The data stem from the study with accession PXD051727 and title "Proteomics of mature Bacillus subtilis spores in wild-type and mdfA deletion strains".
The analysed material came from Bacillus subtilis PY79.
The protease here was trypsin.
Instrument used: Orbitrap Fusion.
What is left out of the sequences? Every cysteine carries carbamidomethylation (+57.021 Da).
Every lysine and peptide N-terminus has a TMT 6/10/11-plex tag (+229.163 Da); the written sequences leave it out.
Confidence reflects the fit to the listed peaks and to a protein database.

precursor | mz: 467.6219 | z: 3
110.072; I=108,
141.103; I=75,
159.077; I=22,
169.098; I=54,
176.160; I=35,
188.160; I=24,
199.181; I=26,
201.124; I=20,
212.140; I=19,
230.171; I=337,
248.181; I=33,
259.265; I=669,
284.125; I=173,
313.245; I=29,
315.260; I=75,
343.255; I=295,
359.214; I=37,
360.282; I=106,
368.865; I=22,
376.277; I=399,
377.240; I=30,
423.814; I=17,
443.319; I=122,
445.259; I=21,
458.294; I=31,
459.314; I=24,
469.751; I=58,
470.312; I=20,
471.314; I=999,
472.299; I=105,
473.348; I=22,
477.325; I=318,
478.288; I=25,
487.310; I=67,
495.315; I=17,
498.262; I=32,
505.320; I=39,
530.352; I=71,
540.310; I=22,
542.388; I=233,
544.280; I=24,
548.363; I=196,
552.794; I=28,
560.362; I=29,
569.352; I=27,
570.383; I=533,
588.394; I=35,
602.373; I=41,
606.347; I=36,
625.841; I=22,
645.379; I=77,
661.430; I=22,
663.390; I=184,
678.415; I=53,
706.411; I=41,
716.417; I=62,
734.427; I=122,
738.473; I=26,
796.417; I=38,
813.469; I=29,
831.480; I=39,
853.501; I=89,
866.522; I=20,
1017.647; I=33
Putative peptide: LQVPADATK
Estimated confidence: confident, 99%
Other contenders: none
Elemental formula: C57[13C]8H111N13[15N]2O18 | Precursor error: -0.1 ppm | Matched intensity: 68% | Backbone bonds with an ion: 8 of 8 | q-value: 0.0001 | Taxon: Bacillus subtilis | Precursor neutral mass: 1399.844 Da
Annotation: PA-CO internal (141.103); PA internal (169.098); intact tag (230.171); PAD internal (284.125); a1+ (315.260); b1+ (343.255); y1+ (376.277); a2+ (443.319); y2-H2O+ (459.314); b2+ (471.314); y2+ (477.325); y3-H2O+ (530.352); a3+ (542.388); y3+ (548.363); b3+ (570.383); y4-H2O+ (645.379); y4+ (663.390); y5-H2O+ (716.417); y5+ (734.427); b5+ (738.473); y6-H2O+ (813.469); y6+ (831.480); b6+ (853.501)